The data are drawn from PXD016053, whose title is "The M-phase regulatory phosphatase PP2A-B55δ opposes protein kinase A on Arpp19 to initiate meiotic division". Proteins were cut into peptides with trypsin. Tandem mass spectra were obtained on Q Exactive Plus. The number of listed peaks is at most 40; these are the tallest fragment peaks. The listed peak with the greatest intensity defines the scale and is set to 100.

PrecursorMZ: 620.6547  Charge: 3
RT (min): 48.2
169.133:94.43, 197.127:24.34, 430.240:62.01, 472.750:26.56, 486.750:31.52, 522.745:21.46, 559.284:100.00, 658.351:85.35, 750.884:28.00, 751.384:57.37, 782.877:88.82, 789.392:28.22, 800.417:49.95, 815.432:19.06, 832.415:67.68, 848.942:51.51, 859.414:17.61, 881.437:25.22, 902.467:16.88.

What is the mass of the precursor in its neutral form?
1858.942 Da, found by subtracting 1.00728 from the m/z and multiplying the difference by 3.

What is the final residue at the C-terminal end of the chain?
R, that is, arginine.

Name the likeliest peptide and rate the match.
1. VPVFRPM[Oxidation]DLMVEASPR - 98%

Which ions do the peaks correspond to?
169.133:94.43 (a2), 197.127:24.34 (b2), 430.240:62.01 (y4), 472.750:26.56 (?), 486.750:31.52 (?), 522.745:21.46 (?), 559.284:100.00 (y5), 658.351:85.35 (y6), 750.884:28.00 (y13-CH4SO++), 751.384:57.37 (b13++), 782.877:88.82 (y13++), 789.392:28.22 (y7), 800.417:49.95 (y14-CH4SO++), 815.432:19.06 (?), 832.415:67.68 (y14++), 848.942:51.51 (?), 859.414:17.61 (?), 881.437:25.22 (?), 902.467:16.88 (y8).

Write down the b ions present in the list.
b2 and b13.

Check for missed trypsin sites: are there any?
None were missed.